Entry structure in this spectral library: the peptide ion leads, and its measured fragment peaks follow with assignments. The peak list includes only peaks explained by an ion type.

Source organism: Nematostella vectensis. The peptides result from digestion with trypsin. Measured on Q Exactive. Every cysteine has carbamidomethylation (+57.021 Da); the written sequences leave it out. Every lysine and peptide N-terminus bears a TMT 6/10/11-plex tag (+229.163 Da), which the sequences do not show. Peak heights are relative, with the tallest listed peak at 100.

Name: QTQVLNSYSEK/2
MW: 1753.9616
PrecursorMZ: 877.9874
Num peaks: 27
230.11 6 internal-TQ
230.17 100 tag ion
330.23 22 a1
358.23 43 b1
376.27 46 y1
431.28 5 a2
459.27 15 b2
505.32 13 y2
559.34 9 a3
569.32 4 b3-H2O
587.33 45 b3
592.35 22 y3
658.41 12 a4
686.40 38 b4
755.41 14 y4
799.48 24 b5
842.44 22 y5
868.98 16 prec-H2O^2+
885.53 4 a6
913.53 19 b6
956.48 28 y6
1069.57 32 y7
1168.64 15 y8
1250.65 5 b9
1296.70 10 y9
1379.70 8 b10
1397.74 22 y10
Match confidence: 99%